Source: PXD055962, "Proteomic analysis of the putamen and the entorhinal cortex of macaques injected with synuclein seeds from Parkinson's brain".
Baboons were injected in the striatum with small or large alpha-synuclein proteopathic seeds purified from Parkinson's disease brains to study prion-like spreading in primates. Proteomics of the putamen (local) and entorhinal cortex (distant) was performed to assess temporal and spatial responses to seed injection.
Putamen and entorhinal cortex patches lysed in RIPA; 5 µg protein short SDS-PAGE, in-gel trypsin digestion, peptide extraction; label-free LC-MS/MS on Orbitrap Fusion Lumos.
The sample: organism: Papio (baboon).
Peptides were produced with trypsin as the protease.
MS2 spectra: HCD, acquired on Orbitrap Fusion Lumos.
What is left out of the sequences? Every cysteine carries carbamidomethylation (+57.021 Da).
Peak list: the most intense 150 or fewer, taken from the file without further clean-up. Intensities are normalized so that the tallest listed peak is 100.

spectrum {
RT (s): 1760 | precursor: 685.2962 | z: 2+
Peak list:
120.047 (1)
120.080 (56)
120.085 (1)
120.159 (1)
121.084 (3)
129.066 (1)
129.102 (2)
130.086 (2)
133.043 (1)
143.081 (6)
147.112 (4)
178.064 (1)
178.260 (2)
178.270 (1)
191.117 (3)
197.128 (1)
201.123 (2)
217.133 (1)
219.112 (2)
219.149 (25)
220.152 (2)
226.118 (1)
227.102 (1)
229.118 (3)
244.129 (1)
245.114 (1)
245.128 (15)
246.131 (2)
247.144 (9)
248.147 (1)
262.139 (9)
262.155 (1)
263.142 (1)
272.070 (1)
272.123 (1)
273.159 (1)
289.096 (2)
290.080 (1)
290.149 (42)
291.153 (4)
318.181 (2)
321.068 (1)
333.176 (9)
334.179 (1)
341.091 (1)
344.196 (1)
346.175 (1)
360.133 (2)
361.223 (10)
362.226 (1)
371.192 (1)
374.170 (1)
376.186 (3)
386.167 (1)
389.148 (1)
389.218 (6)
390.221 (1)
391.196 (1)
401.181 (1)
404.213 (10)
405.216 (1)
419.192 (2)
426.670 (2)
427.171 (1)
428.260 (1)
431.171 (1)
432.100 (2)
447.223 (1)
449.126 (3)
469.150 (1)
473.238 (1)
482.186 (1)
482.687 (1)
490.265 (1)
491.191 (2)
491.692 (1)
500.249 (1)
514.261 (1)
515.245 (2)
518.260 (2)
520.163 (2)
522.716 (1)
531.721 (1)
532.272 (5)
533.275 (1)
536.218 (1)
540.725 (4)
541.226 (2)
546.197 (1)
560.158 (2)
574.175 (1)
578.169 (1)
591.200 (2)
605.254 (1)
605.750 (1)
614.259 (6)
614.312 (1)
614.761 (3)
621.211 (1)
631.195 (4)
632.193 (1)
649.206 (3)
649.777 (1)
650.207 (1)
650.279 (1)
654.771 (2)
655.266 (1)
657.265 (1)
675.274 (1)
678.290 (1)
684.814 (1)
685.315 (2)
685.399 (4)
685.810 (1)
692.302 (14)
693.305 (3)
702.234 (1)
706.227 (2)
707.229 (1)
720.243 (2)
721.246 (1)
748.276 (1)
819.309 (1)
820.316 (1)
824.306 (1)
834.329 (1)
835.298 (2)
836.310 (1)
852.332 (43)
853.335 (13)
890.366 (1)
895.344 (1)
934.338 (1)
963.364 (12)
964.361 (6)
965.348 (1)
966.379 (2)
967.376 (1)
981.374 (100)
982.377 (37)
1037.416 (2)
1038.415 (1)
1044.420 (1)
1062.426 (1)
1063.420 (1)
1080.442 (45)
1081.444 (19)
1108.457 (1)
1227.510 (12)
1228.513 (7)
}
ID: AAFVECCQAADK
Reliability: near certain, 99%
Mods: only the fixed ones; Calculated monoisotopic mass: 1368.5802 Da; Share of listed intensity explained: 88%; Protein match: Albumin (ALB, A0A096MVE5); Position in protein: 187-198; Precursor neutral mass: 1368.578 Da; Order taken from the database: none
Annotated peaks:
147.112  y1 +K
262.139  y2 +D
333.176  y3 +A
404.213  y4 +A
532.272  y5 +Q
692.302  y6 +C
852.332  y7 +C
426.670  y7++
981.374  y8 +E
491.191  y8++
1080.442  y9 +V
540.725  y9++
1227.510  y10 +F
614.259  y10++
649.777  y11++ +A
143.081  b2 +AA
290.149  b3 +F
389.218  b4 +V
518.260  b5 +E
678.290  b6 +C
966.379  b8 +CQ
1037.416  b9 +A
1108.457  b10 +A
129.102  y1-H2O
130.086  y1-NH3
244.129  y2-H2O
245.114  y2-NH3
514.261  y5-H2O
515.245  y5-NH3
675.274  y6-NH3
834.329  y7-H2O
835.298  y7-NH3
963.364  y8-H2O
482.186  y8-H2O++
1062.426  y9-H2O
1063.420  y9-NH3
531.721  y9-H2O++
605.254  y10-H2O++
605.750  y10-NH3++
500.249  b5-H2O
262.155  a3
361.223  a4
490.265  a5
191.117  int(AF-CO)
201.123  int(VE-CO)
219.112  int(AF)
219.149  int(FV-CO)
229.118  int(VE)
247.144  int(FV)
272.070  int(EC-H2O)
289.096  int(CQ)
290.080  int(EC)
318.181  int(AFV)
321.068  int(CC)
360.133  int(CQA)
376.186  int(FVE)
386.167  int(QAAD)
389.148  int(VEC)
431.171  int(CQAA)
447.223  int(AFVE)
449.126  int(CCQ)
520.163  int(CCQA)
536.218  int(FVEC)
578.169  int(ECCQ)
120.080  immonium F
133.043  immonium C(cam)
121.084  immonium F M+1
220.152  int(FV-CO) M+1
248.147  int(FV) M+1
263.142  y2 M+1
291.153  b3 M+1
334.179  y3 M+1
362.226  a4 M+1
390.221  b4 M+1
405.216  y4 M+1
427.171  y7++ M+1
482.687  y8-H2O++ M+1
491.692  y8++ M+1
533.275  y5 M+1
541.226  y9++ M+1
614.761  y10++ M+1
650.279  y11++ M+1
693.305  y6 M+1
853.335  y7 M+1
964.361  y8-H2O M+1
967.376  b8 M+1
982.377  y8 M+1
1038.415  b9 M+1
1081.444  y9 M+1
1228.513  y10 M+1